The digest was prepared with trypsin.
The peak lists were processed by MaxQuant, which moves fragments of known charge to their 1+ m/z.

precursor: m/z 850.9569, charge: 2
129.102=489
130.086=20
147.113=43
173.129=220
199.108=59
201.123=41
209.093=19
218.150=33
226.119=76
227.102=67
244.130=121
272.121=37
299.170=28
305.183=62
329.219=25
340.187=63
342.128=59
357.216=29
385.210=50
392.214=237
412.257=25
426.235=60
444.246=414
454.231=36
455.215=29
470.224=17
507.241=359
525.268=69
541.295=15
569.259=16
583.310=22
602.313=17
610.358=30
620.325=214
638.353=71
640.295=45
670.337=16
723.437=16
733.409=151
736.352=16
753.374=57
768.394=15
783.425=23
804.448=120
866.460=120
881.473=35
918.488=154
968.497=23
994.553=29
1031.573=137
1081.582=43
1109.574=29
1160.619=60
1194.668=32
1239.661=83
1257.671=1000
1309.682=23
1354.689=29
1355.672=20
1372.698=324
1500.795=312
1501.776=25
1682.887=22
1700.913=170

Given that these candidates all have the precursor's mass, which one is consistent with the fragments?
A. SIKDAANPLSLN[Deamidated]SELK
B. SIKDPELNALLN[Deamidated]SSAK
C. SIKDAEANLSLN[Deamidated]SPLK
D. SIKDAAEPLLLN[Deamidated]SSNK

B (SIKDPELNALLN[Deamidated]SSAK).

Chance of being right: 99%
Peak identities:
y(1)-H2O: 129.10
y(1)-NH3: 130.09
y(1): 147.11
a(2): 173.13
internal PE-CO: 199.11
b(2): 201.12
internal PE-H2O: 209.09
y(2): 218.15
internal PE: 227.10
internal KD: 244.13
internal LNA: 299.17
y(3): 305.18
b(3): 329.22
internal PEL: 340.19
internal DPE: 342.13
internal IKD: 357.22
y(4): 392.21
internal LNAL: 412.26
b(4)-H2O: 426.24
b(4): 444.25
internal PELN: 454.23
internal DPEL: 455.22
internal KDPE: 470.22
y(5): 507.24
internal PELNA: 525.27
b(5): 541.30
y(6)-H2O: 602.31
y(6): 620.33
internal PELNAL: 638.35
b(6): 670.34
y(7): 733.41
b(7): 783.43
y(8): 804.45
y(9): 918.49
b(9): 968.50
y(10): 1031.57
b(10): 1081.58
y(11): 1160.62
b(11): 1194.67
y(12)-H2O: 1239.66
y(12): 1257.67
y(13)-H2O: 1354.69
y(13)-NH3: 1355.67
y(13): 1372.70
y(14): 1500.80
precursor: 1700.91